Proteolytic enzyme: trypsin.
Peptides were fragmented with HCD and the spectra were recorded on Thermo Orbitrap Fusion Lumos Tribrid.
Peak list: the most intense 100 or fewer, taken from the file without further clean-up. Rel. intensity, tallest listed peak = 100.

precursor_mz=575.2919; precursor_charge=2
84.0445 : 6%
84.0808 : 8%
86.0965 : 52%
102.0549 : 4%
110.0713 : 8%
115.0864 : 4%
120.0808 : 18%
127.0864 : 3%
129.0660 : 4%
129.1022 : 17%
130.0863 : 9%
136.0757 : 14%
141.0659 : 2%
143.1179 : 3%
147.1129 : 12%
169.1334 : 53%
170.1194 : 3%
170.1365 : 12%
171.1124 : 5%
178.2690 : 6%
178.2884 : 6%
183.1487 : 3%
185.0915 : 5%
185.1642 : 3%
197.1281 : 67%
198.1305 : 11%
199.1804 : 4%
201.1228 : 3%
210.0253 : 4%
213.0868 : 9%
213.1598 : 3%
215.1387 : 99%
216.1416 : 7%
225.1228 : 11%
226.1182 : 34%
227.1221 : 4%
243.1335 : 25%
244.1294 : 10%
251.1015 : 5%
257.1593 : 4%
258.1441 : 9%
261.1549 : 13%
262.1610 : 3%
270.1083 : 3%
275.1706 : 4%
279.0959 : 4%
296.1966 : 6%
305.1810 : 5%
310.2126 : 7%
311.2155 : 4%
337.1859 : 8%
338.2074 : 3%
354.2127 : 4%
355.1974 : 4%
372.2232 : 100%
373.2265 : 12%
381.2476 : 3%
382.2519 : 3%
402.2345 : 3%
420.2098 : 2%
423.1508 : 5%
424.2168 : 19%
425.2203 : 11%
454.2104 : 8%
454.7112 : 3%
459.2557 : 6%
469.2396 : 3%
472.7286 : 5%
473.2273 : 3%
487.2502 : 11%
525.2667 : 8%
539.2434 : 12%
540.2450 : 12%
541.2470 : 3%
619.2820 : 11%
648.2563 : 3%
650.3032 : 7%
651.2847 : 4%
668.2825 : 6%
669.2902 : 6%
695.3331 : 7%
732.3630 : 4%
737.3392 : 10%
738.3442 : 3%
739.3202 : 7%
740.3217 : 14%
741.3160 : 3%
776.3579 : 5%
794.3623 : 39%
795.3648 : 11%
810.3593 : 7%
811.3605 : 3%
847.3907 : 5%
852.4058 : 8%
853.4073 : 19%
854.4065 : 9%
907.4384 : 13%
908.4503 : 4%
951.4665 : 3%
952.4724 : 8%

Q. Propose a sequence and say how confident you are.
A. ELLGSYDPQK 0.99

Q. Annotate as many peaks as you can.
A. immonium E-H2O = 84.0445, immonium K-NH3 = 84.0808, immonium L/I = 86.0965, a1 = 102.0549, y1-H2O = 129.1022, y1-NH3 = 130.0863, immonium Y = 136.0757, internal-LG-CO = 143.1179, y1 = 147.1129, internal-LG = 171.1124, internal-DP-CO = 185.0915, internal-DP = 213.0868, a2 = 215.1387, a2 isotope = 216.1416, b2-H2O = 225.1228, internal-PQ = 226.1182, internal-PQ isotope = 227.1221, b2 = 243.1335, internal-SY = 251.1015, y2-H2O = 257.1593, y2-NH3 = 258.1441, y2 = 275.1706, internal-YD = 279.0959, b3-H2O = 338.2074, y3-H2O = 354.2127, y3-NH3 = 355.1974, y3 = 372.2232, y3 isotope = 373.2265, internal-GSYD = 423.1508, y4-H2O = 469.2396, y4 = 487.2502, y5 = 650.3032, y6 = 737.3392, y6 isotope = 738.3442, y7-H2O = 776.3579, y7 = 794.3623, y7 isotope = 795.3648, y8 = 907.4384

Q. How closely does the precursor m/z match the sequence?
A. Calculated m/z 575.2930 implies an error of -1.8 ppm.

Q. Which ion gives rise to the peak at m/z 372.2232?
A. The ion y3 gives the peak at m/z 372.2232; it corresponds to the last 3 residues (PQK), charge 1+.

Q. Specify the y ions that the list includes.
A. y1, y2, y3, y4, y5, y6, y7 and y8.

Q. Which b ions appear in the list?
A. b2.